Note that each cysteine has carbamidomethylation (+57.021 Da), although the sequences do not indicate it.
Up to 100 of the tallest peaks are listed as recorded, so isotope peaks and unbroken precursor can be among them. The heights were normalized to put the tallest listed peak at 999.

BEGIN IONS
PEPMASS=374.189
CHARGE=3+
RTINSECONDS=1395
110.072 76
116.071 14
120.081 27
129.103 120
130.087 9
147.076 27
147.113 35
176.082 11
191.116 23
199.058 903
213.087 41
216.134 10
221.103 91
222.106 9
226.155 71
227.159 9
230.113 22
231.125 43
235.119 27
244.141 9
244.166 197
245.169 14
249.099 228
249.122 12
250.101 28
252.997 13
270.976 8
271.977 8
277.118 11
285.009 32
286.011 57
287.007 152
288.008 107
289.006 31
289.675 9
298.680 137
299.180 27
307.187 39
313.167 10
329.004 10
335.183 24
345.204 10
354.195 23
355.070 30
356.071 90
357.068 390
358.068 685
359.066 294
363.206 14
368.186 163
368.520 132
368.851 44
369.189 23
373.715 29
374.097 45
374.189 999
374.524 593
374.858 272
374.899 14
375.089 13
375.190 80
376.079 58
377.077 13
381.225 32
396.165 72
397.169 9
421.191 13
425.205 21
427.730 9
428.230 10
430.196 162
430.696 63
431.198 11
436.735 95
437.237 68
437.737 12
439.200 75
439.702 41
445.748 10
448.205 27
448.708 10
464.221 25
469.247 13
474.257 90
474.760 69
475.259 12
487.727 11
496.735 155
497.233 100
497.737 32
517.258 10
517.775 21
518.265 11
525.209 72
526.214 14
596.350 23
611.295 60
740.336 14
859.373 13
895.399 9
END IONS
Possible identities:
1. (-17.03)-QHFESKHPK, probability 98%
Modified residues: cyclisation to pyroglutamate on the N-terminus | Formula: C51H73N15O14 | Calculated mass: 1119.5461 Da | Backbone bonds with an ion: 6 of 8 | Neutral mass: 1119.545 Da | Residues the ladder does not order: Q1-H2, S5-K6
Annotated peaks: {"374.189": "parent^3+", "374.524": "parent^3+ isotope", "374.858": "parent^3+ 2nd isotope", "249.099": "b2", "244.166": "y2", "368.186": "parent-H2O^3+", "430.196": "b7-H2O^2+", "298.680": "y5^2+", "368.520": "parent-H2O^3+ isotope", "129.103": "y1-H2O", "436.735": "y7^2+", "221.103": "a2", "375.190": "parent^3+ 3rd isotope", "110.072": "immonium H", "439.200": "b7^2+", "396.165": "b3", "525.209": "b4", "226.155": "y2-H2O", "437.237": "y7^2+ isotope", "430.696": "b7-H2O^2+ isotope", "368.851": "parent-H2O^3+ 2nd isotope", "439.702": "b7^2+ isotope", "147.113": "y1", "381.225": "y3", "250.101": "b2 isotope", "120.081": "immonium F", "299.180": "y5^2+ isotope", "191.116": "y3^2+", "596.350": "y5", "354.195": "y6-H2O^2+", "369.189": "parent-H2O^3+ 3rd isotope", "245.169": "y2 isotope", "526.214": "b4 isotope", "740.336": "b6", "437.737": "y7^2+ 2nd isotope", "487.727": "b8^2+", "431.198": "b7-H2O^2+ 2nd isotope", "397.169": "b3 isotope", "427.730": "y7-H2O^2+", "130.087": "y1-NH3", "289.675": "y5-H2O^2+", "227.159": "y2-H2O isotope", "222.106": "a2 isotope"}

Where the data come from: organism=Homo sapiens. Digestion protease: trypsin. The fragments were produced by HCD.